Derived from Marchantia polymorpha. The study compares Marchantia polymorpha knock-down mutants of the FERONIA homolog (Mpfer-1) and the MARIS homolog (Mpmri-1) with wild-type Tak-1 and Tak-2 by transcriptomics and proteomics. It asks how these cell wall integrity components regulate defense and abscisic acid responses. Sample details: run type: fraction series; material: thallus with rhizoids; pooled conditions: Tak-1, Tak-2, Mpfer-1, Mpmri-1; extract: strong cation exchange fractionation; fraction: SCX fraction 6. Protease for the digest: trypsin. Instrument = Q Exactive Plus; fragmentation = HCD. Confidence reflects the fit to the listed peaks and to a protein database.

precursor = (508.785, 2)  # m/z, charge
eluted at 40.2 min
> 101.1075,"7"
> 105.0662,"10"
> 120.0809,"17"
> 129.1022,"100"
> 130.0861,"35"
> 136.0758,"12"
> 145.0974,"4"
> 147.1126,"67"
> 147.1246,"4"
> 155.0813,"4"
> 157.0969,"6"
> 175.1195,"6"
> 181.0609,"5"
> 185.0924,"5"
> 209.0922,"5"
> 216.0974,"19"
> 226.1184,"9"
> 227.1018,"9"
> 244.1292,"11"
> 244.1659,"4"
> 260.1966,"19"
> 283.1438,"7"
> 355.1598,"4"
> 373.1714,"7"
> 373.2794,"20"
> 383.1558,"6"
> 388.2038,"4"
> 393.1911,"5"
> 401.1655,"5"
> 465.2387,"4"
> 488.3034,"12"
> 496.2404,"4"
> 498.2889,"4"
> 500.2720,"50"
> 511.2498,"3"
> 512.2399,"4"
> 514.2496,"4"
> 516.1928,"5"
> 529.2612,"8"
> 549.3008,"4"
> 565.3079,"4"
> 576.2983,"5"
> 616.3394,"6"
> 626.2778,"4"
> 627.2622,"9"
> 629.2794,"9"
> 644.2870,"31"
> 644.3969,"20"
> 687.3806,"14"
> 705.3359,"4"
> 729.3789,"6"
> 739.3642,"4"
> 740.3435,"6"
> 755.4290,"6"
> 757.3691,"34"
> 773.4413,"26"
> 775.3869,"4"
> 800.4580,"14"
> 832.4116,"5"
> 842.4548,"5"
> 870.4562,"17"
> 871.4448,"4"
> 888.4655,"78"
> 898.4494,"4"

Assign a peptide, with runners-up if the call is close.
{"KDEGVDLLK": "99%"}

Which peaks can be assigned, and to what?
147.1126  y1
260.1966  y2
373.2794  y3
488.3034  y4
644.3969  y6
773.4413  y7
888.4655  y8
244.1292  b2
373.1714  b3
529.2612  b5
644.2870  b6
757.3691  b7
870.4562  b8
129.1022  y1-18
130.0861  y1-17
755.4290  y7-18
871.4448  y8-17
226.1184  b2-18
227.1018  b2-17
355.1598  b3-18
511.2498  b5-18
512.2399  b5-17
626.2778  b6-18
627.2622  b6-17
739.3642  b7-18
740.3435  b7-17
101.1075  a1
729.3789  a7
842.4548  a8
500.2720  p-17^2+
157.0969  int GV
401.1655  int DEGV

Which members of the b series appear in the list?
b2, b3, b5, b6, b7 and b8.

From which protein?
Uncharacterized protein (AXG93_1409s1230, A0A176WKT2), residues 316 to 324; the same sequence is also encoded elsewhere (other genes: 1).

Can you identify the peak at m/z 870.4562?
The ion at m/z 870.4562 is b8, corresponding to the first 8 residues (KDEGVDLL), charge 1+.

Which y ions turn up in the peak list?
y1, y2, y3, y4, y6, y7 and y8.